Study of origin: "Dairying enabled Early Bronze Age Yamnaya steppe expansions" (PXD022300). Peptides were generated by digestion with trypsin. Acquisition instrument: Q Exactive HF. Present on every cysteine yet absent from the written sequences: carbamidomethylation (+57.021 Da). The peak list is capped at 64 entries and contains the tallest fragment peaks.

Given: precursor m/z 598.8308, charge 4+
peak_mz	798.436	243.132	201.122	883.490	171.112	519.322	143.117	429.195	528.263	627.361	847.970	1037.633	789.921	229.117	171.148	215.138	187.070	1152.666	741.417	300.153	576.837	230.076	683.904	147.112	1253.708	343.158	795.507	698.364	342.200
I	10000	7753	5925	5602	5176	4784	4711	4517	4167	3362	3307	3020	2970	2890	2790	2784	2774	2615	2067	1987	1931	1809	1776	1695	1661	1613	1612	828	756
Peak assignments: 147.112 [y1 +K]; 795.507 [y7]; 1037.633 [y9 +NK]; 519.322 [y9²⁺]; 1152.666 [y10 +D]; 576.837 [y10²⁺]; 1253.708 [y11 +T]; 627.361 [y11²⁺]; 683.904 [y12²⁺ +L]; 741.417 [y13²⁺ +D]; 798.436 [y14²⁺ +N]; 847.970 [y15²⁺ +V]; 883.490 [y16²⁺ +A]; 187.070 [b2 +AD]; 300.153 [b3 +L]; 429.195 [b4 +E]; 528.263 [b5 +V]; 698.364 [b7 +VA]; 789.921 [y14-NH3²⁺]; 143.117 [internal-VA-CO]; 171.112 [internal-VA]; 201.122 [internal-DL-CO]; 215.138 [internal-LT]; 229.117 [internal-DL]; 230.076 [internal-ND]; 243.132 [internal-LE]; 342.200 [internal-LEV]; 343.158 [internal-NDL]
Ranked matches:
* ADLEVVAVNDLTDNKTLAHLLK (weak)
* ADIEVVAVNDLTDNKTLAHLLK (weak)
The I/L forms fit the peaks equally well.
Observed mass: 2391.294 Da